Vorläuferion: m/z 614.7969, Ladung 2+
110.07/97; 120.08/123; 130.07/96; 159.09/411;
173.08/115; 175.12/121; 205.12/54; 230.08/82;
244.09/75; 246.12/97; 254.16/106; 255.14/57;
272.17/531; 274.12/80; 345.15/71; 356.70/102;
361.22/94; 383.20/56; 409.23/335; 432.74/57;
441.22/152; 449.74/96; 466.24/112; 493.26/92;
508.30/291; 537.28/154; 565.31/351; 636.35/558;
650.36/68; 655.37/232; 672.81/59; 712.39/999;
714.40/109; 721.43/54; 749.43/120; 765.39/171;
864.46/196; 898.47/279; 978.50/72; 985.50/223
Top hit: NESWGFVHPR
Estimated probability: 0.99
Mods: none; Molecular formula: C56H77N17O15; Mass error: +0.6 ppm; Matched intensity: 63%; Cleavages seen: 8 of 9; Protein: Reticulophagy regulator 3 (RETREG3, Q86VR2); Residues the ladder does not order: N1-E2
Ion assignments: 175.12 y1, 272.17 y2, 409.23 y3, 508.30 y4, 655.37 y5, 712.39 y6, 356.70 y6^2+, 898.47 y7, 449.74 y7^2+, 985.50 y8, 493.26 y8^2+, 244.09 b2, 254.16 y2-18, 255.14 y2-17, 441.22 y7-17^2+, 246.12 int SW-28, 274.12 int SW, 110.07 imm H, 120.08 imm F, 159.09 imm W

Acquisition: The biological material was derived from Homo sapiens. Fragmentation type: HCD.